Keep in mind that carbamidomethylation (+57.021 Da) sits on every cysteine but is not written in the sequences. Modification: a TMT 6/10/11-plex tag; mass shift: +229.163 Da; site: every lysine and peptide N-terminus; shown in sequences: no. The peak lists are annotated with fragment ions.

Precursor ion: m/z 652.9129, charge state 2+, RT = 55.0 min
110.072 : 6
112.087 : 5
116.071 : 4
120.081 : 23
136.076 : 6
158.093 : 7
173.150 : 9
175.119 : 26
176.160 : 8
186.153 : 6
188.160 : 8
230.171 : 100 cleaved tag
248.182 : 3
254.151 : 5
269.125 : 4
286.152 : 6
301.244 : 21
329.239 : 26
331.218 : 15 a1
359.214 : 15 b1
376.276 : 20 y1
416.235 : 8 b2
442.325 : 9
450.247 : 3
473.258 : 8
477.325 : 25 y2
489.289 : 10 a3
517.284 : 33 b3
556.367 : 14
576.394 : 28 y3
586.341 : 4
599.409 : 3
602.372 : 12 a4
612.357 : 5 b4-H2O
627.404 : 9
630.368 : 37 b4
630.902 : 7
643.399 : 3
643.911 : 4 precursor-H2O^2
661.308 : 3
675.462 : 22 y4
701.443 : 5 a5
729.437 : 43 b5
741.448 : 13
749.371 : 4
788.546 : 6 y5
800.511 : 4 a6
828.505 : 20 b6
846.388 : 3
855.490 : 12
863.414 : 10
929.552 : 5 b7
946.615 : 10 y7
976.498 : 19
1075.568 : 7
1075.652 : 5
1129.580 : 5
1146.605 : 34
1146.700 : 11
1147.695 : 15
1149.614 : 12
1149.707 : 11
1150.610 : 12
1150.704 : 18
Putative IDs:
1. EGTIVVTK, probability 99%
Mods: only the fixed ones
Monoisotopic mass: 1303.8117 Da
Matched intensity: 50%
Backbone bonds with an ion: 7 of 7
Organism: Drosophila melanogaster
Precursor neutral mass: 1303.811 Da
Residues whose order the peaks leave open: none

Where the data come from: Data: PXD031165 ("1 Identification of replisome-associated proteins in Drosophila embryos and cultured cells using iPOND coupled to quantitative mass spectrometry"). The sample analysed here came from Drosophila melanogaster. Experimental condition: extract: iPOND streptavidin pull-down of EdU-labelled nascent chromatin; multiplexed conditions: EdU pulse and thymidine chase replicates. The digestion used trypsin. MS/MS fragmentation: HCD.